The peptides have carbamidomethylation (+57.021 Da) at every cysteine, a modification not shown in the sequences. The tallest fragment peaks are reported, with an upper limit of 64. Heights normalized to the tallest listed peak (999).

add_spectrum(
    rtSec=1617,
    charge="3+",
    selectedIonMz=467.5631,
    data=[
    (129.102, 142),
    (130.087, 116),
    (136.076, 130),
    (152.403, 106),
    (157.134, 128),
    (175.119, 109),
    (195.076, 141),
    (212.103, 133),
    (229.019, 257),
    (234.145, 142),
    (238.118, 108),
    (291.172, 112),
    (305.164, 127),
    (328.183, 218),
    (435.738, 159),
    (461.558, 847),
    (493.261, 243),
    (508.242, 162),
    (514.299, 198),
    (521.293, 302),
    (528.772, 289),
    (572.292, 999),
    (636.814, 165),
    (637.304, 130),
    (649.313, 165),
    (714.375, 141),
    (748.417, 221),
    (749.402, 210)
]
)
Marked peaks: y1 +R 175.119, y4 +ELP 514.299, y6 +AE 714.375, y7++ +R 435.738, y8++ +D 493.261, y9++ +A 528.772, y10++ +S 572.292, y11++ +E 636.814, precursor-H2O+++ 461.558
Peptide: QESADRAEELPR (99%)
Modifications: none
Precursor mass error: -1.2 ppm
Share of listed intensity explained: 51%
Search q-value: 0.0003
Protein: Spectrin beta chain, non-erythrocytic 4 (SPTBN4, Q9H254)
Residues: 2234-2245
Taxon: Homo sapiens
Observed mass: 1399.667 Da
Order not fixed by the main ion series: A7-E8, E9-P11

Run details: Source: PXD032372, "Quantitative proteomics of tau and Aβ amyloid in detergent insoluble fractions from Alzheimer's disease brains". The sample is from Homo sapiens. The sample: material: frontal cortex; clinical group: Alzheimer's disease. Enzyme used for proteolysis: trypsin. Run on Orbitrap Eclipse, fragmented with HCD.